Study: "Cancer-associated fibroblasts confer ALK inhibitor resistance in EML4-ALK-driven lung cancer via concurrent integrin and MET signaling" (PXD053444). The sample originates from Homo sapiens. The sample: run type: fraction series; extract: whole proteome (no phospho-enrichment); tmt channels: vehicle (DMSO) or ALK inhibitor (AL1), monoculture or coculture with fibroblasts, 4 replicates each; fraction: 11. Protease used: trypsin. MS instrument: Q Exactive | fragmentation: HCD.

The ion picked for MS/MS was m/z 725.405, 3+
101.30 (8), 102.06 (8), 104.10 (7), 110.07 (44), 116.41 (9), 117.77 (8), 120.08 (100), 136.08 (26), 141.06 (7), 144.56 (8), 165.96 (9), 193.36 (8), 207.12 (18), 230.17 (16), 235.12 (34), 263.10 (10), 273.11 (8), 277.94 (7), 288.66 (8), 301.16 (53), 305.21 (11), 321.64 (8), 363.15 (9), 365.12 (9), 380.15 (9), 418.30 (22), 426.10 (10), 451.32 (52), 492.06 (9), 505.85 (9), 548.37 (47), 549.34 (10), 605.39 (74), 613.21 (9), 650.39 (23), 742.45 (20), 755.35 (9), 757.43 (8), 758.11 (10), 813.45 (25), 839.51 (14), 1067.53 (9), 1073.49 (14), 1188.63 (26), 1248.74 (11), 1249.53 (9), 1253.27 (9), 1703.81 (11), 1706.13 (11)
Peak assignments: imm F (120.08) | y3 (605.39) | y1 (451.32) | y2 (548.37) | imm H (110.07) | internal-PH (235.12) | imm Y (136.08) | b7 (1188.63) | b4 (813.45) | b3 (650.39) | b1 (418.30) | y4 (742.45) | internal-PH-CO (207.12) | y5 (839.51) | cleaved tag (305.21) | b2 (549.34) | internal-FD (263.10)
Candidates, best first:
1. (+304.21)-IMTYLFDFPHGPK(+304.21)	99%
Chemical formula: C92[13C]14H158N18[15N]4O24S
Monoisotopic mass: 2173.1891 Da
Bond coverage: 10 of 12
Source protein: Cytosolic purine 5'-nucleotidase (NT5C2, P49902)
Protein positions: 259-271
Protein's organism: Homo sapiens
Order not fixed by the main ion series: L5-D7